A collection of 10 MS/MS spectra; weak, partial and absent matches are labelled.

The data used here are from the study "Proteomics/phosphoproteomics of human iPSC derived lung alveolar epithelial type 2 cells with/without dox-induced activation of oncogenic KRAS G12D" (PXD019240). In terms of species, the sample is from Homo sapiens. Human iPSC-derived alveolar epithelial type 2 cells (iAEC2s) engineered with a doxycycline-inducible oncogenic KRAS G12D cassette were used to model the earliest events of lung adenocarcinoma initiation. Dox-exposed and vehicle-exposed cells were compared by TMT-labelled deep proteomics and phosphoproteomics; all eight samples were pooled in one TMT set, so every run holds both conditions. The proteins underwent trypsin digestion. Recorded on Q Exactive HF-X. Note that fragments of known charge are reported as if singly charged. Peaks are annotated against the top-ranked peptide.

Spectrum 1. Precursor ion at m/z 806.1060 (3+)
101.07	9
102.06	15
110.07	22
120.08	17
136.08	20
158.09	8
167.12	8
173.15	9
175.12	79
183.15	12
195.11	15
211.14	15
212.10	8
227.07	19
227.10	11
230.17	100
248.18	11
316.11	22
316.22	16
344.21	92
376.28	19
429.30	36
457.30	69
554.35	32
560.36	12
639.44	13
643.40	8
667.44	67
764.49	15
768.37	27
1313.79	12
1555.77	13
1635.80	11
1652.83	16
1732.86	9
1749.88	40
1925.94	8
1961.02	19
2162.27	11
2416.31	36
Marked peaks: 175.12 [y(1) +R], 768.37 [y(6)], 1555.77 [y(14)], 1652.83 [y(15) +P], 1749.88 [y(16) +P], 344.21 [b(1) +[+229.1629]-N], 457.30 [b(2) +L], 554.35 [b(3) +P], 667.44 [b(4) +L], 764.49 [b(5) +P], 158.09 [y(1)-NH3], 1635.80 [y(15)-NH3], 1732.86 [y(16)-NH3], 316.22 [a(1)], 429.30 [a(2)], 639.44 [a(4)], 2416.31 [precursor], 167.12 [int(PP-CO)], 183.15 [int(LP-CO)], 195.11 [int(PP)], 211.14 [int(LP)], 136.08 [imm(Y)], 230.17 [cleaved tag]
Candidate: [+229.1629]-NLPLPPPPPPR[+14.0157]GGDLMAYDR
Estimated confidence: long shot, 30%
Not ruled out: [+229.1629]-NLPLPPPPPPRGGD[+14.0157]LMAYDR [long shot, 5%]
The peaks do not settle the modification site.

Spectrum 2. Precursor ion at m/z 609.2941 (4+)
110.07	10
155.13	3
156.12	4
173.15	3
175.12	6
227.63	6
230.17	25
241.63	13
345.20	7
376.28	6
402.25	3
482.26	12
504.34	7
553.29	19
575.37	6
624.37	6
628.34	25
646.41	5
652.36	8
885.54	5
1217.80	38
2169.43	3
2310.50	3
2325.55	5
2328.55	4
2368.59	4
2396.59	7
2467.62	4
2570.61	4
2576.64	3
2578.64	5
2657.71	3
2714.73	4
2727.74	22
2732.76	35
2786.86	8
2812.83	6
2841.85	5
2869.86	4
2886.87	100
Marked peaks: 175.12 [y(1) +R], 402.25 [y(3) +VQ], 628.34 [y(5) +PE], 345.20 [b(1) +[+229.1629]-N[+0.9840]], 482.26 [b(2) +H], 241.63 [b(2)(2+)], 553.29 [b(3) +A], 652.36 [b(4) +V], 624.37 [a(4)], 110.07 [imm(H)], 230.17 [cleaved tag]
Candidate: [+229.1629]-N[+0.9840]HAVVC[+57.0215]QGC[+57.0215]HNAIDPEVQR
Estimated confidence: very likely, 90%

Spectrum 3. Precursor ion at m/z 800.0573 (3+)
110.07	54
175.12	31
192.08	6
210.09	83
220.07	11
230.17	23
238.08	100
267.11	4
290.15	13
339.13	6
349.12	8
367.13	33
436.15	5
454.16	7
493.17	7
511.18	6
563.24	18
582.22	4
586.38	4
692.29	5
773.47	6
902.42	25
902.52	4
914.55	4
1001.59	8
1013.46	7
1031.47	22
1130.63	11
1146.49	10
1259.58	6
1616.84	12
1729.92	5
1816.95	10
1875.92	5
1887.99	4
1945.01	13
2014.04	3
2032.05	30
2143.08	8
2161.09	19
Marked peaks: 175.12 [y(1) +R], 290.15 [y(2) +D], 563.24 [y(5) +GSE], 692.29 [y(6) +E], 902.42 [y(8) +PL], 1031.47 [y(9) +E], 1146.49 [y(10) +D], 1259.58 [y(11) +I], 1013.46 [y(9)-H2O], 1875.92 [b(15)-NH3], 110.07 [imm(H)], 230.17 [cleaved tag]
Candidate: [+229.1629]-HESGASIK[+100.0160]IDEPLEGSEDR
Estimated confidence: long shot, 35%

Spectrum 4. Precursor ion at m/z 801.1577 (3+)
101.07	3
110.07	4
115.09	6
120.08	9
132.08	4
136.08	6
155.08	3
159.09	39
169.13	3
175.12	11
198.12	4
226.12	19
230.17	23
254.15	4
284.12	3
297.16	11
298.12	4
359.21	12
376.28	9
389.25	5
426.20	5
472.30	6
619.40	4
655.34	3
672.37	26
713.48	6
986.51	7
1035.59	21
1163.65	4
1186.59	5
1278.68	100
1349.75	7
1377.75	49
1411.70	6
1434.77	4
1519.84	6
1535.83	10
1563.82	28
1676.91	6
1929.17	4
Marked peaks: 376.28 [y(1) +K[+229.1629]], 1929.17 [y(13)], 359.21 [b(1) +[+229.1629]-E], 472.30 [b(2) +I], 230.17 [cleaved tag]
Candidate: [+229.1629]-EIPVESIEEVSK[+229.1629]IIK[+229.1629] isolated at M+1
Estimated confidence: toss-up, 40%

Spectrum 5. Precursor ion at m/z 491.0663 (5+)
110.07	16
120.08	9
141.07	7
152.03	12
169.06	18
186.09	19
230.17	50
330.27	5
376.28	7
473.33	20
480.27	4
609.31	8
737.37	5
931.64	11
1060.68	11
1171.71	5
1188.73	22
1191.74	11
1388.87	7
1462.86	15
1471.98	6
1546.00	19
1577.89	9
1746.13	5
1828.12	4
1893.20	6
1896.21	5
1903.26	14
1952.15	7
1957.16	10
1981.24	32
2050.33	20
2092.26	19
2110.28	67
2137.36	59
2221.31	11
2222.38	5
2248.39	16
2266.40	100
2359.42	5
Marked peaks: 1191.74 [y(6)], 1462.86 [y(9) +GVD], 1577.89 [y(10) +N[+0.9840]], 480.27 [b(2) +[+229.1629]-SY], 609.31 [b(3) +E], 737.37 [b(4) +Q], 110.07 [imm(H)], 230.17 [cleaved tag]
Candidate: [+229.1629]-SYEQHN[+0.9840]GVDGNMK[+229.1629]K[+229.1629]R
Estimated confidence: toss-up, 60%

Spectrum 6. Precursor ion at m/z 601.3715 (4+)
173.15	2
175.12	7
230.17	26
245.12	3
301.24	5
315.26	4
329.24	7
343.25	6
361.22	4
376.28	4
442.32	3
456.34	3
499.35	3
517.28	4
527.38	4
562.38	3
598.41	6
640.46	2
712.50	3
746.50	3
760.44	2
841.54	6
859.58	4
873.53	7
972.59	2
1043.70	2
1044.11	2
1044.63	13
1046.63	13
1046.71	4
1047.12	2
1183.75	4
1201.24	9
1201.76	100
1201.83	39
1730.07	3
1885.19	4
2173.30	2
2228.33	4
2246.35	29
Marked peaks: 376.28 [y(1) +K[+229.1629]], 1885.19 [y(10)], 517.28 [b(3) +[+229.1629]-ATD], 1201.24 [precursor(2+)], 230.17 [cleaved tag]
Candidate: [+229.1629]-ATDLK[+229.1629]NLFSK[+229.1629]YGK[+229.1629] isolated at M+1
Estimated confidence: long shot, 30%

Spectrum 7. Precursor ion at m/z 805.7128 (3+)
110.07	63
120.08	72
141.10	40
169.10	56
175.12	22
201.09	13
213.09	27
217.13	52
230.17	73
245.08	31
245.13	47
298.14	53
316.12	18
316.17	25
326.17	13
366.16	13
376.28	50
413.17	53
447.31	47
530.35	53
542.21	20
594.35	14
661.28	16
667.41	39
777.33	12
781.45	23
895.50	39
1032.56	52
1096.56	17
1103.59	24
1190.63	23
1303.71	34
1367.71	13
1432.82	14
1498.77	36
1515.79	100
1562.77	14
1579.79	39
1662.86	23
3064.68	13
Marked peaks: 376.28 [y(1) +K[+229.1629]], 447.31 [y(2) +A], 594.35 [y(3) +M[+15.9949]], 1096.56 [y(7)], 1367.71 [y(10) +LSA], 1579.79 [y(12) +PD], 245.13 [b(2) +FP], 316.17 [b(3) +A], 530.35 [y(3)-CH4SO], 667.41 [y(4)-CH4SO], 781.45 [y(5)-CH4SO], 895.50 [y(6)-CH4SO], 1032.56 [y(7)-CH4SO], 1103.59 [y(8)-CH4SO], 1190.63 [y(9)-CH4SO], 1303.71 [y(10)-CH4SO], 1515.79 [y(12)-CH4SO], 1562.77 [y(12)-NH3], 1662.86 [y(13)-CH4SO], 777.33 [b(14)-NH3(2+)], 217.13 [a(2)], 298.14 [int(PAE)], 316.12 [int(AED)], 326.17 [int(PDL)], 413.17 [int(PAED)], 542.21 [int(PAEDE)], 110.07 [imm(H)], 120.08 [imm(F)], 230.17 [cleaved tag]
Candidate: FPAEDEFPDLSAHNNHM[+15.9949]AK[+229.1629]
Estimated confidence: very likely, 90%

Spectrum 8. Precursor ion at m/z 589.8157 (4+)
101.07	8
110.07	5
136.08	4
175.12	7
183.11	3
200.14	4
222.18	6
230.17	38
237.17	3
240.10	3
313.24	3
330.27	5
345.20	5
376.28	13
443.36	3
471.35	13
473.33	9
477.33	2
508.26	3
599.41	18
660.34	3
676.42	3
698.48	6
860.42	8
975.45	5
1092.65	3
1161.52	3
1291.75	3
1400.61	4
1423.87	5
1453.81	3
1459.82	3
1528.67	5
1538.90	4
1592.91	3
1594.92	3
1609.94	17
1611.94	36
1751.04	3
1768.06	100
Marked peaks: 175.12 [y(1) +R], 660.34 [y(5)], 860.42 [y(7) +AE], 975.45 [y(8) +D], 1161.52 [y(10) +AD], 471.35 [b(2) +K[+229.1629]I], 599.41 [b(3) +Q], 698.48 [b(4) +V], 1400.61 [y(12)-NH3], 1528.67 [y(13)-NH3], 330.27 [a(1)], 443.36 [a(2)], 101.07 [imm(Q)], 230.17 [cleaved tag]
Candidate: K[+229.1629]IQVLQQQADDAEERAER
Estimated confidence: likely, 75%
Not ruled out: [+229.1629]-KIQVLQQQADDAEERAER [long shot, 15%]
The peaks do not settle the modification site.

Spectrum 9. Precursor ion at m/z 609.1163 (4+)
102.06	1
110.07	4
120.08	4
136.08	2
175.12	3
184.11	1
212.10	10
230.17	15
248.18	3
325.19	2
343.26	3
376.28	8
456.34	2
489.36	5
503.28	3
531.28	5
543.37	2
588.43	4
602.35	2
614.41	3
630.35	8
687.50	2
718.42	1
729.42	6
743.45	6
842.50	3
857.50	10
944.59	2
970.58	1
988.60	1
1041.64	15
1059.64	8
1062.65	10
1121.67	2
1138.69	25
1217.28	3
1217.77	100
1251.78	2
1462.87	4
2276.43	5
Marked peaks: 175.12 [y(1) +R], 944.59 [y(8)], 1041.64 [y(9) +P], 1138.69 [y(10) +P], 1251.78 [y(11) +L], 1462.87 [y(13) +PN], 343.26 [b(1) +[+229.1629]-I], 456.34 [b(2) +L], 543.37 [b(3) +S], 614.41 [b(4) +A], 743.45 [b(5) +E], 857.50 [b(6) +N], 970.58 [b(7) +I], 1121.67 [y(10)-NH3], 212.10 [int(PGG)], 325.19 [int(NIP)], 102.06 [imm(E)], 230.17 [cleaved tag]
Candidate: [+229.1629]-ILSAENIPNLPPGGGLAGK[+229.1629]R isolated at M+1
Estimated confidence: near certain, 99%

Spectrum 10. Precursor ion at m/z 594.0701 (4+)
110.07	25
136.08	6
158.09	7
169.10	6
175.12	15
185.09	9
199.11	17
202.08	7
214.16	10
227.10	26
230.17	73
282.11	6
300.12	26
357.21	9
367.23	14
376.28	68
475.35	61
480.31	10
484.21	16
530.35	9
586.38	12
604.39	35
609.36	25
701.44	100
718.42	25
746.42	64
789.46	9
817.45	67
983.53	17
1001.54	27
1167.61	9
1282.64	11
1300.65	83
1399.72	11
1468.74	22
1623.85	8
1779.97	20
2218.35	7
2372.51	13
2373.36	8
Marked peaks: 376.28 [y(1) +K[+229.1629]], 475.35 [y(2) +V], 604.39 [y(3) +E], 701.44 [y(4) +P], 367.23 [b(1) +[+229.1629]-H], 480.31 [b(2) +L], 609.36 [b(3) +E], 746.42 [b(4) +H], 817.45 [b(5) +A], 1001.54 [b(7) +PS], 1300.65 [b(10) +PSD], 1399.72 [b(11) +V], 586.38 [y(3)-H2O], 983.53 [b(7)-H2O], 1167.61 [b(9)-H2O], 1282.64 [b(10)-H2O], 1468.74 [b(12)-H2O], 718.42 [a(4)], 789.46 [a(5)], 169.10 [int(AP)], 185.09 [int(PS)], 199.11 [int(PE-CO)], 202.08 [int(SN)], 227.10 [int(PE)], 282.11 [int(PSD-H2O)], 300.12 [int(PSD)], 484.21 [int(PSPSD)], 110.07 [imm(H)], 230.17 [cleaved tag]
Candidate: [+229.1629]-HLEHAPSPSDVSNAPEVK[+229.1629] isolated at M+1
Estimated confidence: near certain, 98%